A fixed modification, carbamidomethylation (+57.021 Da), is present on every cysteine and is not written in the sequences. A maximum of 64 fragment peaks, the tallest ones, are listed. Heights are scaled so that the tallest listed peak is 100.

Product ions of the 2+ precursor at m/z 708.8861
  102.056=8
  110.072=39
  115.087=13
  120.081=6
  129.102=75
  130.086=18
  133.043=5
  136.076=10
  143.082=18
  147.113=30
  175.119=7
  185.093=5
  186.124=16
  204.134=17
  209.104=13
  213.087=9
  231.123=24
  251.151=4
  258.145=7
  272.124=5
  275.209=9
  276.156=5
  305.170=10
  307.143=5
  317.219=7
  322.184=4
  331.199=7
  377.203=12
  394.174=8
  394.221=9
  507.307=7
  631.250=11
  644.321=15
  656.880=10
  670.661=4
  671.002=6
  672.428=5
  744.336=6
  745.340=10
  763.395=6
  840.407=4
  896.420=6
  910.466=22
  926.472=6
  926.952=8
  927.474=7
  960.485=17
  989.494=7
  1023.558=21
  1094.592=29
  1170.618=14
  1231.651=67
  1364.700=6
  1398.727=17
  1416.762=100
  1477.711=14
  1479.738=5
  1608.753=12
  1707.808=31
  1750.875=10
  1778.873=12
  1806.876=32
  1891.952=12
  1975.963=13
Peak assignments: y_1 +K 147.113; y_2 +E 276.156; y_3 +T 377.203; y_6 +CLL 763.395; y_7 +F 910.466; y_8 +I 1023.558; y_9 +A 1094.592; y_10 +H 1231.651; b_2 +GK 186.124; b_4 +HA 394.221; b_5 +I 507.307; b_8 +FCL 927.474; y_1-H2O 129.102; y_1-NH3 130.086; y_2-H2O 258.145; b_3-H2O 305.170; p 1416.762; immonium E 102.056; immonium H 110.072; immonium F 120.081; immonium C(cam) 133.043
What it could be:
- GKHAIFCLLTEK | 0.99
Chemical formula: C64H105N17O17S; Matched intensity: 52%; Bonds covered: 9 of 11; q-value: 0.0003; Protein: Glyoxylate reductase/hydroxypyruvate reductase (NEMVEDRAFT_v1g185114, A7S382)

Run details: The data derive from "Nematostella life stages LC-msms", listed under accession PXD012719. Species of origin: Nematostella vectensis. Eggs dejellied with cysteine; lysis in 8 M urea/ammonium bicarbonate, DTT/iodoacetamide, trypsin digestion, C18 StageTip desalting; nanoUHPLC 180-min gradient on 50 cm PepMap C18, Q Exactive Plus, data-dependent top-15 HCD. Digestion enzyme: trypsin. The software merged each recognised isotope cluster into one peak at charge 1.